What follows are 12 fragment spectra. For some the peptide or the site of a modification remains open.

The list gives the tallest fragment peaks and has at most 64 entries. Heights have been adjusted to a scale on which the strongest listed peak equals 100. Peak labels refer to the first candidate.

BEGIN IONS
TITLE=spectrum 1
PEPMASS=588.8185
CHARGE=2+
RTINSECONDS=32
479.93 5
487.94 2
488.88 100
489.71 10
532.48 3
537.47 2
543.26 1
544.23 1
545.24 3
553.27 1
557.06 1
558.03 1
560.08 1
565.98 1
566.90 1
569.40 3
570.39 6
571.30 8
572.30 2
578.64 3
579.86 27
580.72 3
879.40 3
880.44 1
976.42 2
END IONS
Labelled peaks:
  879.40 y8
  488.88 y9(2+)
  532.48 y10(2+)
  479.93 y9-H2O(2+)
  537.47 a6
  579.86 precursor-H2O(2+)
  880.44 y8 M+1
Ranking: {"LSPPVAEQAHK": "90%"}
Molecular formula: C52H85N15O16; Theoretical neutral mass: 1175.6299 Da; Share of listed intensity explained: 73%; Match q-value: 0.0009; Order not fixed by the main ion series: P4-K11

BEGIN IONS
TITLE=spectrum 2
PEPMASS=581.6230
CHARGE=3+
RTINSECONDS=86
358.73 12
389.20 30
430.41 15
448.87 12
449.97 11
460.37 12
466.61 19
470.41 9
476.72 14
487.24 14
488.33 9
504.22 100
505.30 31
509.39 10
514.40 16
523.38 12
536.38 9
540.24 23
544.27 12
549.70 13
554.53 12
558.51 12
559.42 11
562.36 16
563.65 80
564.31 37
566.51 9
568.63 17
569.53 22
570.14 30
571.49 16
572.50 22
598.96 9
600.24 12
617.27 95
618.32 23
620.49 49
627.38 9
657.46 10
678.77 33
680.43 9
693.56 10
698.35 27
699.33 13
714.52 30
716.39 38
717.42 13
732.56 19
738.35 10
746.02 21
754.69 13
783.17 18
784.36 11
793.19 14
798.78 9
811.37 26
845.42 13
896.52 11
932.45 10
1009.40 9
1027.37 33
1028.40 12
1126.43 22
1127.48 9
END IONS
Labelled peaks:
  389.20 y3
  504.22 y4
  617.27 y5
  716.39 y6
  358.73 y6(2+)
  845.42 y7
  932.45 y8
  523.38 y9(2+)
  540.24 b5
  698.35 b7
  811.37 b8
  1027.37 b10
  1126.43 b11
  563.65 b11(2+)
  620.49 b12(2+)
  487.24 y4-NH3
  600.24 y5-NH3
  1009.40 b10-H2O
  514.40 b10(2+) or y9-H2O(2+)
  798.78 b15(2+) or y15(2+)
  505.30 y4 M+1
  618.32 y5 M+1
  717.42 y6 M+1
  1028.40 b10 M+1
  1127.48 b11 M+1
Ranking: {"FSSAFSALSEVLDNQK": "99%"}
Molecular formula: C77H119N19O27; Theoretical neutral mass: 1741.8523 Da; Share of listed intensity explained: 55%; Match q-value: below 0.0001; Order not fixed by the main ion series: F1-F5, S6-A7, N14-K16

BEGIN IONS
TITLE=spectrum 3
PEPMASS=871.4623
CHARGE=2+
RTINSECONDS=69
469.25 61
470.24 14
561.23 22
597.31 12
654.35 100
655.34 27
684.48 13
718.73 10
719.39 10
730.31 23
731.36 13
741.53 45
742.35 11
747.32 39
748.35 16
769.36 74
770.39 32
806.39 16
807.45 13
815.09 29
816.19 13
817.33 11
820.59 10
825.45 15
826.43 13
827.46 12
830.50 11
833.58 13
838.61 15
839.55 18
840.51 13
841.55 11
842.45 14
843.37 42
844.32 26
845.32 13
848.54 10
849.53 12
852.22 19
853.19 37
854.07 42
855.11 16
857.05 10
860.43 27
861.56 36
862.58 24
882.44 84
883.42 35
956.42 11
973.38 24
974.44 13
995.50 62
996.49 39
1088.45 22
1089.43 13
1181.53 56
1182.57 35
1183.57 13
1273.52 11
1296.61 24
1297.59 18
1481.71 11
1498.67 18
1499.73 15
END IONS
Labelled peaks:
  469.25 y4
  597.31 y5
  654.35 y6
  769.36 y7
  882.44 y8
  995.50 y9
  1181.53 y10
  1296.61 y11
  684.48 y12(2+)
  1481.71 y13
  741.53 y13(2+)
  815.09 y14(2+)
  561.23 b5
  747.32 b6
  860.43 b7
  973.38 b8
  1088.45 b9
  1273.52 b11
  1498.67 b13
  730.31 b6-NH3
  842.45 b7-H2O
  843.37 b7-NH3
  956.42 b8-NH3
  719.39 a6
  470.24 y4 M+1
  655.34 y6 M+1
  731.36 b6-NH3 M+1
  748.35 b6 M+1
  770.39 y7 M+1
  844.32 b7-NH3 M+1
  883.42 y8 M+1
  974.44 b8 M+1
  996.49 y9 M+1
  1089.43 b9 M+1
  1182.57 y10 M+1
  1297.59 y11 M+1
  1499.73 b13 M+1
Ranking: {"IFNADWIIDGKPQPK": "99%"}
Molecular formula: C82H124N20O22; Theoretical neutral mass: 1740.9199 Da; Share of listed intensity explained: 72%; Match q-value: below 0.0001; Order not fixed by the main ion series: P12-Q13, P14-K15

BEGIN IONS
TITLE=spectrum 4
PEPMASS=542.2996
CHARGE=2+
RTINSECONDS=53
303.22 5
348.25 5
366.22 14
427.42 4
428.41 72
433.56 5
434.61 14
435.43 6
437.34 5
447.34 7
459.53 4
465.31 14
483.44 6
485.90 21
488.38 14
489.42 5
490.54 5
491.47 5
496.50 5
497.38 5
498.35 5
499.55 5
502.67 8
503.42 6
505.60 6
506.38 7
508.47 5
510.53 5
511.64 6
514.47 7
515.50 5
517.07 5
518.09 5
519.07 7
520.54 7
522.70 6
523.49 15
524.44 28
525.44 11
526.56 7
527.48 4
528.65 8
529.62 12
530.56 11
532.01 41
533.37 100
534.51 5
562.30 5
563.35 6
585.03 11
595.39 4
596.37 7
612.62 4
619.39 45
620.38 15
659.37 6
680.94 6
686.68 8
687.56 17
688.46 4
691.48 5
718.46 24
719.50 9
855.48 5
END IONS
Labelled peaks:
  488.38 y4
  619.39 y5
  718.46 y6
  855.48 y7
  428.41 y7(2+)
  485.90 y8(2+)
  366.22 b3
  465.31 b4
  596.37 b5
  348.25 b3-H2O
  447.34 b4-H2O
  437.34 a4
  533.37 precursor-H2O(2+)
  489.42 y4 M+1
  620.38 y5 M+1
  719.50 y6 M+1
Ranking: {"IDHVMSLLR": "99%"}
Molecular formula: C47H82N14O13S; Theoretical neutral mass: 1082.5906 Da; Share of listed intensity explained: 49%; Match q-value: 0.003; Order not fixed by the main ion series: S6-R9

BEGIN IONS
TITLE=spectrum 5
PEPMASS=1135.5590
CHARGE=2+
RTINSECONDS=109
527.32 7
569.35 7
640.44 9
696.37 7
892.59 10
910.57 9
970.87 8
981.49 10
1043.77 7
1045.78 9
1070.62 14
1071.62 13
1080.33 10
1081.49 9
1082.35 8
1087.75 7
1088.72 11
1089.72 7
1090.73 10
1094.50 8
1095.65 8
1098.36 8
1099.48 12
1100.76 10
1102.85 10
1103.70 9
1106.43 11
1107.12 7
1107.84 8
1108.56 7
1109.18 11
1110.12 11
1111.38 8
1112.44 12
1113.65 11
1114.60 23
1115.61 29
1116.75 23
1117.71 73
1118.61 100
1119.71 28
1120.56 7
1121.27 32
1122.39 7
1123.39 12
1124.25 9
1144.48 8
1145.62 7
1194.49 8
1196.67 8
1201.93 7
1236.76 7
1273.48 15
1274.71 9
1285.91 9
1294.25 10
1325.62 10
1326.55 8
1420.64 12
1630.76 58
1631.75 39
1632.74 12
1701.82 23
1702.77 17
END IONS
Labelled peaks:
  696.37 y5
  910.57 y7
  981.49 y8
  1144.48 y9
  1273.48 y10
  1420.64 y11
  1630.76 y13
  1701.82 y14
  569.35 b5
  640.44 b6
  1108.56 b10-H2O
  1145.62 y9 M+1
  1631.75 y13 M+1
  1702.77 y14 M+1
Ranking: {"IDINIAPLFEYADVLM[+15.9949]C[+57.0215]TR": "90%"}
Molecular formula: C101H160N24O31S2; Theoretical neutral mass: 2269.1123 Da; Share of listed intensity explained: 25%; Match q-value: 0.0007; Order not fixed by the main ion series: I1-I5, P7-L8, D13-V14, L15-R19

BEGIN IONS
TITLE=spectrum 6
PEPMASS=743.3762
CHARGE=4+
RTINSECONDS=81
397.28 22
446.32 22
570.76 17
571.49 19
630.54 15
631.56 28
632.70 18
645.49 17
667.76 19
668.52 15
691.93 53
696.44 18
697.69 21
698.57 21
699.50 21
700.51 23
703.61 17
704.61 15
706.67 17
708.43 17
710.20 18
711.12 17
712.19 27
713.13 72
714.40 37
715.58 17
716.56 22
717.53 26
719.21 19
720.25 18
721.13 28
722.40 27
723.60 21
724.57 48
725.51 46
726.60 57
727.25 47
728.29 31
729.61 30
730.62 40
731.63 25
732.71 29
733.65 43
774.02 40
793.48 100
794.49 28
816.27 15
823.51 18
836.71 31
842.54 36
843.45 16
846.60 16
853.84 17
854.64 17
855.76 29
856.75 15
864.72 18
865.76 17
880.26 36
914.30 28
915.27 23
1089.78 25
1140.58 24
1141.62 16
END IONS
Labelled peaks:
  696.44 y6
  793.48 y7
  774.02 y15(2+)
  855.76 y16(2+)
  842.54 y24(3+)
  730.62 b8
  631.56 b13(2+)
  713.13 b14(2+)
  1089.78 b22(2+)
  446.32 y4 or b5
  880.26 y8 or y25(3+)
  794.49 y7 M+1
Ranking: {"GGAFIGLNPIHALYPANPESASPYSPSSR": "90%"}
Molecular formula: C134H200N36O41; Theoretical neutral mass: 2969.4672 Da; Share of listed intensity explained: 27%; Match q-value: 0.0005; Order not fixed by the main ion series: G1-I5, G6-N8, P9-L13, P15-S22, Y24-R29

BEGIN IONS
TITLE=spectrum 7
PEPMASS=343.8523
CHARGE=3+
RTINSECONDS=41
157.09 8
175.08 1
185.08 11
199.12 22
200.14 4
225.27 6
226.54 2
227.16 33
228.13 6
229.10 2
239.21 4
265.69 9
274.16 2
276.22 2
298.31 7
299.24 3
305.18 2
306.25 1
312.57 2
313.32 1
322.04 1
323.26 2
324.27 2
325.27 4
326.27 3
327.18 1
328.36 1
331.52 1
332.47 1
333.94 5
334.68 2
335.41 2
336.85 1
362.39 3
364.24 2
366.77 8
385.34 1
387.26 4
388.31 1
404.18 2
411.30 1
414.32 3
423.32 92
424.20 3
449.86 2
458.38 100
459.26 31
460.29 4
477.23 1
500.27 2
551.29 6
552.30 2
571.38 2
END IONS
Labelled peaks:
  265.69 y4(2+)
  366.77 y6(2+)
  423.32 y7(2+)
  185.08 b2
  298.31 b3
  305.18 y2-NH3
  157.09 a2 or y1-H2O
Ranking: {"LALSDAHFR": "99%"}
Molecular formula: C46H72N14O13; Theoretical neutral mass: 1028.5403 Da; Share of listed intensity explained: 32%; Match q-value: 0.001; Order not fixed by the main ion series: L1-A2, S4-D5, A6-R9

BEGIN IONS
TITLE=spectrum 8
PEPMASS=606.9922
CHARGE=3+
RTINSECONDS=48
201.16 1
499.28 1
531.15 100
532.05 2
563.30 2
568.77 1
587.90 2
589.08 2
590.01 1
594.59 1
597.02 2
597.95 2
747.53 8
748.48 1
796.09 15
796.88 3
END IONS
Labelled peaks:
  747.53 y15(2+)
  796.09 y16(2+)
  531.15 y16(3+)
Ranking: {"DLPPEERPAAGAVINAAK": "60%"}

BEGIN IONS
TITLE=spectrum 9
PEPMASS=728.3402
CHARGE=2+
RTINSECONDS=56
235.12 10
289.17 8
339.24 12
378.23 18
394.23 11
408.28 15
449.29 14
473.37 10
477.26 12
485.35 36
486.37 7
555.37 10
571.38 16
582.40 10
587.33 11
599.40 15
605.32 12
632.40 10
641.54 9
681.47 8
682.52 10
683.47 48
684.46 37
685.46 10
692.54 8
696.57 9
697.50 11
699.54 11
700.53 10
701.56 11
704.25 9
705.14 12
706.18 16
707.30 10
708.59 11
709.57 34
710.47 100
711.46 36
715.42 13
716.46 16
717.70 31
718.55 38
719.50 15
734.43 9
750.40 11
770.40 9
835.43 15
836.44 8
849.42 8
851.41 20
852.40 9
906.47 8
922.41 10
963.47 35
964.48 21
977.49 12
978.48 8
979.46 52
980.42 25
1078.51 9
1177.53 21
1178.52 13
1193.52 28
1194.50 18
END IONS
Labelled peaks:
  408.28 y3
  571.38 y4
  734.43 y5
  835.43 y6
  906.47 y7
  963.47 y8
  716.46 y5-H2O
  704.25 b7-H2O
  1177.53 b10-H2O
  836.44 y6 M+1
  964.48 y8 M+1
  1178.52 b10-H2O M+1
Ranking: {"YTDIGATYYFNK": "90%"}
Molecular formula: C69H94N14O21; Theoretical neutral mass: 1454.6718 Da; Share of listed intensity explained: 17%; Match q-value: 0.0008; Order not fixed by the main ion series: Y1-I4, F10-K12

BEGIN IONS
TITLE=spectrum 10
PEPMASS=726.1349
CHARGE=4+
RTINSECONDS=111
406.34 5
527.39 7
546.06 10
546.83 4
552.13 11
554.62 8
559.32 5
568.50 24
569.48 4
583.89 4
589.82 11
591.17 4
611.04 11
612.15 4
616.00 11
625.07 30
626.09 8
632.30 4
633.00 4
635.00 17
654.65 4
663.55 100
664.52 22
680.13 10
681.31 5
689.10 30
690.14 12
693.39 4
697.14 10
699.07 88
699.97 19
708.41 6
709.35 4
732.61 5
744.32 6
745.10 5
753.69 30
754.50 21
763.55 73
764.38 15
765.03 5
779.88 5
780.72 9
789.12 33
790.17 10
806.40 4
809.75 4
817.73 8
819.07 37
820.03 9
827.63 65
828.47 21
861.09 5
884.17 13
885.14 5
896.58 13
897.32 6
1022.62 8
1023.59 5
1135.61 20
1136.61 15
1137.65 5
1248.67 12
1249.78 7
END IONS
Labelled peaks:
  406.34 y7(2+)
  527.39 y9(2+)
  635.00 y11(2+)
  663.55 y12(2+)
  699.07 y13(2+)
  763.55 y14(2+)
  827.63 y15(2+)
  552.13 y15(3+)
  884.17 y16(2+)
  589.82 y16(3+)
  896.58 y24(3+)
  693.39 b6
  806.40 b7
  1022.62 b9
  1135.61 b10
  568.50 b10(2+)
  1248.67 b11
  625.07 b11(2+)
  689.10 b12(2+)
  753.69 b13(2+)
  789.12 b14(2+)
  817.73 b15(2+)
  861.09 b16(2+)
  1023.59 b9 M+1
  1136.61 b10 M+1
  1249.78 b11 M+1
Ranking: {"LTDILHISELLQEAGSQLESEHALVR": "99%"}
Molecular formula: C126H209N35O43; Theoretical neutral mass: 2900.5244 Da; Share of listed intensity explained: 65%; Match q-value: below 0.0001; Order not fixed by the main ion series: L1-T2, D3-H6, S8-E9, L18-E19, S20-R26

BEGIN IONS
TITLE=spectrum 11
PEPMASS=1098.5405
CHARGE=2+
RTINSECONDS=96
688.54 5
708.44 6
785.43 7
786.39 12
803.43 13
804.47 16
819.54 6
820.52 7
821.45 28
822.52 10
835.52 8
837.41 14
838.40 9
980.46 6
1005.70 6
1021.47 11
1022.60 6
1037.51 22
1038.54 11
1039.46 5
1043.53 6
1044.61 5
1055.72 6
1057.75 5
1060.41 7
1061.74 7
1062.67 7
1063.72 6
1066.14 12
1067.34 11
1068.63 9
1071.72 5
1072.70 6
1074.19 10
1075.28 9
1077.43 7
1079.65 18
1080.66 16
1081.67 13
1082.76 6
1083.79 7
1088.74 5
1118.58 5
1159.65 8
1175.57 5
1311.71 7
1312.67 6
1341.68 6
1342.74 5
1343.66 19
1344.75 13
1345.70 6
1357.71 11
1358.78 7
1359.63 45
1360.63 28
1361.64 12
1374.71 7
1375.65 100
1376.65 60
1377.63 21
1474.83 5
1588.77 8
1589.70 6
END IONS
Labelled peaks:
  980.46 y9
  1037.51 y10
  1375.65 y13
  688.54 y13(2+)
  1474.83 y14
  1588.77 y15
  821.45 b7
  1159.65 b10
  803.43 b7-H2O
  804.47 b7-NH3
  822.52 b7 M+1
  1038.54 y10 M+1
  1376.65 y13 M+1
  1589.70 y15 M+1
Ranking: {"YTTEINVPQIGGVM[+15.9949]QM[+15.9949]LGGR": "90%"}
Molecular formula: C93H154N26O31S2; Theoretical neutral mass: 2195.0715 Da; Share of listed intensity explained: 38%; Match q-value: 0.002; Order not fixed by the main ion series: Y1-I5, P8-I10, G12-R20

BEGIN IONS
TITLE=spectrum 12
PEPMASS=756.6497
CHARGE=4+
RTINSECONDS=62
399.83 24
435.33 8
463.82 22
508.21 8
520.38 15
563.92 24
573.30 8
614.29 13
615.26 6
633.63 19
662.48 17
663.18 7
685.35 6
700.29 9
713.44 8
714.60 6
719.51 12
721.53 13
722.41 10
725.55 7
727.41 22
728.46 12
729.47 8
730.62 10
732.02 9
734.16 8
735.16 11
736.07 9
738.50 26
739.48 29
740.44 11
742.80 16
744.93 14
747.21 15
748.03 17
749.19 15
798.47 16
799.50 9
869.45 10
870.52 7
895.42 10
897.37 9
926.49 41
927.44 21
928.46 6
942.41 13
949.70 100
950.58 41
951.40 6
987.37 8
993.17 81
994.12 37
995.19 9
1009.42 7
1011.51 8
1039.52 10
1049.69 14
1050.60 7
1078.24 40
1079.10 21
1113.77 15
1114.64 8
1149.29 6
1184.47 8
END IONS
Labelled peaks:
  949.70 y18(2+)
  633.63 y18(3+)
  993.17 y19(2+)
  1049.69 y20(2+)
  700.29 y20(3+)
  1078.24 y21(2+)
  1113.77 y22(2+)
  1149.29 y23(2+)
  614.29 b6
  727.41 b7
  798.47 b8
  399.83 b8(2+)
  869.45 b9
  435.33 b9(2+)
  926.49 b10
  463.82 b10(2+)
  1039.52 b11
  520.38 b11(2+)
  563.92 b12(2+)
  1011.51 a11
  662.48 y13(2+) or y19(3+)
  719.51 y14(2+) or y21(3+)
  615.26 b6 M+1
  728.46 b7 M+1
  799.50 b8 M+1
  870.52 b9 M+1
  927.44 b10 M+1
Ranking: {"RLDSAALAAGISPSYINAHGKPQSIGAETK": "90%"}
Molecular formula: C131H215N39O43; Theoretical neutral mass: 3022.5836 Da; Share of listed intensity explained: 56%; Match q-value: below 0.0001; Order not fixed by the main ion series: R1-A6, P13-K30

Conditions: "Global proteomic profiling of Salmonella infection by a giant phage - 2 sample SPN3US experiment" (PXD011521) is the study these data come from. Cleaved with trypsin. Which instrument? LTQ Orbitrap Velos. Expect fragment mass errors of up to 0.5 m/z.